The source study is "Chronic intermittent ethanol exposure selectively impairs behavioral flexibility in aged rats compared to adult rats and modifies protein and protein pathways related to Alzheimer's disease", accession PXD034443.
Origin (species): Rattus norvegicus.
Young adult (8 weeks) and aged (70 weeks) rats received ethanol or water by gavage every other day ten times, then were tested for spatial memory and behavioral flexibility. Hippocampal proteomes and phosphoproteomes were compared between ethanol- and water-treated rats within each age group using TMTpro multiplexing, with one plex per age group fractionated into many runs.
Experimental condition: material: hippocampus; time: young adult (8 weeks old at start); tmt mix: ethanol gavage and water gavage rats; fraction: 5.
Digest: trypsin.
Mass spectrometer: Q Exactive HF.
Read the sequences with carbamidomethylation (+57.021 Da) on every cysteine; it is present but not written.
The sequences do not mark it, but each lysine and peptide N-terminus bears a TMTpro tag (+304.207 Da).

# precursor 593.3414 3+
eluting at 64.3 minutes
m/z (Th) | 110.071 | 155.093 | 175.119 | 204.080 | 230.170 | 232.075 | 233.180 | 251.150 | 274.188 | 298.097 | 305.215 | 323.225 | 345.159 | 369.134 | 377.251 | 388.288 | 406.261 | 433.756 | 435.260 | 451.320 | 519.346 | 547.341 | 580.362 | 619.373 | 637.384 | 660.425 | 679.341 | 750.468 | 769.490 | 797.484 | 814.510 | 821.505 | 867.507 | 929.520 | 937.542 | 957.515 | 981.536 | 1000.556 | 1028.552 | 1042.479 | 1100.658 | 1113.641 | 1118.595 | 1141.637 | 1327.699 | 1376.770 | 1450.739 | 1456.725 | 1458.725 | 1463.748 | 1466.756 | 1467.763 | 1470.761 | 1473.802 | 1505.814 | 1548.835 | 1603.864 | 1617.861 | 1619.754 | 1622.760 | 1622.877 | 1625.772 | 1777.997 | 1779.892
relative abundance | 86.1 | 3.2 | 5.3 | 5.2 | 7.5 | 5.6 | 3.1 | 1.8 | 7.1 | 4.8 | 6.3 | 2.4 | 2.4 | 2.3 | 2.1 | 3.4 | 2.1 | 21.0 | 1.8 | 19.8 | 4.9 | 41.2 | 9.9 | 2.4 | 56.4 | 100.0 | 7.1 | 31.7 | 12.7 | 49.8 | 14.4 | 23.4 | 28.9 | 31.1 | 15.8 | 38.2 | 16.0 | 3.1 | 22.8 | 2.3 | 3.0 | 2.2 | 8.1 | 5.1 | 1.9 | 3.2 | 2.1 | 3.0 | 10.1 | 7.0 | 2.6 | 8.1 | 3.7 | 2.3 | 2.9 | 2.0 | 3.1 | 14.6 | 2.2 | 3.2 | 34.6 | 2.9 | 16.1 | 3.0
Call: EILHCALGEK
Certainty: high, 99%
Formula: C66[13C]14H134N16[15N]4O22S; Theoretical neutral mass: 1777.0053 Da; Matched intensity: 70%; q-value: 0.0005; Protein match: A-kinase anchor protein SPHKAP (Sphkap, P0C6C0); Order not fixed by the main ion series: E1-I2
Fragment annotation:
451.320 → y1
580.362 → y2
637.384 → y3
750.468 → y4
821.505 → y5
981.536 → y6
1118.595 → y7
547.341 → b2
660.425 → b3
797.484 → b4
957.515 → b5
1028.552 → b6
1141.637 → b7
1327.699 → b9
619.373 → y3-H2O
406.261 → a1
519.346 → a2
769.490 → a4
929.520 → a5
1000.556 → a6
1113.641 → a7
204.080 → internal CA-CO
232.075 → internal CA
251.150 → internal LH
298.097 → internal HC
345.159 → internal CAL
369.134 → internal HCA
110.071 → immonium H
305.215 → whole tag
Likely interfering peptide: KFTDFEEVR [z=3] - y1 175.119, y2 274.188, y5 679.341, y8 1042.479, b4 1100.658, b6 1376.770, b7 1505.814